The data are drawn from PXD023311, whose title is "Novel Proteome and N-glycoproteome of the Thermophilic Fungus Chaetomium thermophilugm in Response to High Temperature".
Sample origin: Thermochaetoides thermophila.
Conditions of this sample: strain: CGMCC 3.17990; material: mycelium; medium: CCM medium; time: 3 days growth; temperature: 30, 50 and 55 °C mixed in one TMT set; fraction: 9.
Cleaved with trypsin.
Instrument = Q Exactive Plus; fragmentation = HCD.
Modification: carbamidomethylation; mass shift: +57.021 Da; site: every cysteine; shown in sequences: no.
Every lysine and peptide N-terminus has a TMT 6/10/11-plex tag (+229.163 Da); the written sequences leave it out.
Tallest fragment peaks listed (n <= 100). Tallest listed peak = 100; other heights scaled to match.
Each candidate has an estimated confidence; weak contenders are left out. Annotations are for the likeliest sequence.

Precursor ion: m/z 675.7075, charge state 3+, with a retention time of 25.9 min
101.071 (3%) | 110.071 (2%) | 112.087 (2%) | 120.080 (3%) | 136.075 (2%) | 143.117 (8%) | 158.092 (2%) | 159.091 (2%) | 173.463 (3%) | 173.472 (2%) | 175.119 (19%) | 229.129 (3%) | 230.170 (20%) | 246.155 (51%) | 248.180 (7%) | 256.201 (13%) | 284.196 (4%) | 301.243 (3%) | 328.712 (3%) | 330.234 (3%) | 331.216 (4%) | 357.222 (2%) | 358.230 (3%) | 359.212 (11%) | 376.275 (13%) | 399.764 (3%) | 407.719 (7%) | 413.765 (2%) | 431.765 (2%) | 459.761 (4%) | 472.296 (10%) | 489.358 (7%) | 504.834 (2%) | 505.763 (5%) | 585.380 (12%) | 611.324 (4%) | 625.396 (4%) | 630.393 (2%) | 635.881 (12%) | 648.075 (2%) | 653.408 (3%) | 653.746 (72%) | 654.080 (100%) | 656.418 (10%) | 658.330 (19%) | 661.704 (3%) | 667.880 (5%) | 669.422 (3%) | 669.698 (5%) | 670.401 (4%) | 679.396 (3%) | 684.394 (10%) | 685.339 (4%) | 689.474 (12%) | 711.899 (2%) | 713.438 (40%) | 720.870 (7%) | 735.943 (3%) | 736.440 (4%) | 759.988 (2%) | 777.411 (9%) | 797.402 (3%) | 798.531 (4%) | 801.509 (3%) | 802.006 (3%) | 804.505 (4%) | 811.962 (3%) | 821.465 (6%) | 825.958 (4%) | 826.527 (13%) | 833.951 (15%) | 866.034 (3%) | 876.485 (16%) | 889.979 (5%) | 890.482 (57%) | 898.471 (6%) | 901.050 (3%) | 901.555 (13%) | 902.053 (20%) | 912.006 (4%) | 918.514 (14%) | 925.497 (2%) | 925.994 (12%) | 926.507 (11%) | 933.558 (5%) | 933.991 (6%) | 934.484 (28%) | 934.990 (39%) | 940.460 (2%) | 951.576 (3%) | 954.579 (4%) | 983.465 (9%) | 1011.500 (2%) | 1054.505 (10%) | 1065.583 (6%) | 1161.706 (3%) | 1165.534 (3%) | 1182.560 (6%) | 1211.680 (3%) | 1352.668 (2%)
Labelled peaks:
| m/z | ion |
|---|---|
| 175.12 | y1+ |
| 246.16 | y2+ |
| 658.33 | y5+ |
| 407.72 | y6++ |
| 720.87 | y13++ |
| 777.41 | y14++ |
| 833.95 | y15++ |
| 359.21 | b1+ |
| 472.30 | b2+ |
| 585.38 | b3+ |
| 656.42 | b4+ |
| 713.44 | b5+ |
| 826.53 | b6+ |
| 954.58 | b7+ |
| 1211.68 | b10+ |
| 684.39 | b11++ |
| 825.96 | b13++ |
| 890.48 | b14++ |
| 925.99 | b15++ |
| 158.09 | y1-NH3+ |
| 229.13 | y2-NH3+ |
| 797.40 | y6-NH3+ |
| 983.47 | y8-NH3+ |
| 1054.51 | y9-NH3+ |
| 1182.56 | y10-NH3+ |
| 1352.67 | y12-NH3+ |
| 331.22 | a1+ |
| 798.53 | a6+ |
| 669.70 | p-H2O+++ |
| 101.07 | imm(Q) |
| 112.09 | imm(R-NH3) |
| 159.09 | imm(W) |
| 230.17 | tag ion |
Match: ELLAGIQAGERPWEAR
ID confidence: firm, 99%
Mods: only the fixed ones
Molecular formula: C87[13C]4H146N25[15N]O26
Mass error: +0.0 ppm
Explained intensity: 41%
Source protein: Transcription factor BYE1 (CTHT_0064100, G0SEK8)
Probably co-isolated: QM[Oxidation]KPLFDSLIK/3 at m/z 675.08, with y1+ 376.28, y2+ 489.36, y4+ 689.47, y5+ 804.51, y6+ 951.58, y8+ 1161.71